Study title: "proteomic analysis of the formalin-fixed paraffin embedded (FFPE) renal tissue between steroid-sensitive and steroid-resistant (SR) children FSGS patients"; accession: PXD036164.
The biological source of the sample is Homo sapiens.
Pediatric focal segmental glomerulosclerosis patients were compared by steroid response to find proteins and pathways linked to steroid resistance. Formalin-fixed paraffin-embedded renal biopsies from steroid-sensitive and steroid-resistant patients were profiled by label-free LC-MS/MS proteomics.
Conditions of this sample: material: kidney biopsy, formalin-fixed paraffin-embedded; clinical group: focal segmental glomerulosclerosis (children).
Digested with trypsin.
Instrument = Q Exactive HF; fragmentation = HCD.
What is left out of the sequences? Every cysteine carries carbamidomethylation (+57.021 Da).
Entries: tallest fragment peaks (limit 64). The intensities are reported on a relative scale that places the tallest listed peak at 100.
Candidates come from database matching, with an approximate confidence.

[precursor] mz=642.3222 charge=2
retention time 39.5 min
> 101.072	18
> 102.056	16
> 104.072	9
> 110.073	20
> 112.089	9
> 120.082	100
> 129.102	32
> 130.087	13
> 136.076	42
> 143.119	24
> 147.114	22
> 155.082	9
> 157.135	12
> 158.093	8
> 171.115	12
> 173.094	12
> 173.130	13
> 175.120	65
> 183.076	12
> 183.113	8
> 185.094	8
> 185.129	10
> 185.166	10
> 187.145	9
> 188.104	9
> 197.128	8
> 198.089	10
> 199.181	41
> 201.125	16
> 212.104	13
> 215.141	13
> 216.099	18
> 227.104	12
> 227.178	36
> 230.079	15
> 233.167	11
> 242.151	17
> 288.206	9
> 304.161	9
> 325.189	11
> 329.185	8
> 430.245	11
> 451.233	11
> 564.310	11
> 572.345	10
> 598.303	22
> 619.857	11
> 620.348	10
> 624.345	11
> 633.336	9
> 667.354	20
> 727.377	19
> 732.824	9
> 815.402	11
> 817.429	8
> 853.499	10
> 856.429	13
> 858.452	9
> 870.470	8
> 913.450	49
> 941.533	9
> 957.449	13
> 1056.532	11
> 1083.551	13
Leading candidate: EAGLGEYLFER
Confidence: very high, 99%
Protein's organism: Homo sapiens
Specificity: one end was not made by the enzyme
Residues whose order the peaks leave open: E1-A2, G3-L4
Ion assignments:
102.056 → a1
112.089 → imm R-NH3
120.082 → imm F
136.076 → imm Y
158.093 → y1-NH3
173.094 → a2
175.120 → y1
183.076 → b2-H2O
242.151 → internal AGL
304.161 → y2
451.233 → y3
564.310 → y4
727.377 → y5
815.402 → b8-H2O
856.429 → y6
913.450 → y7
1083.551 → y9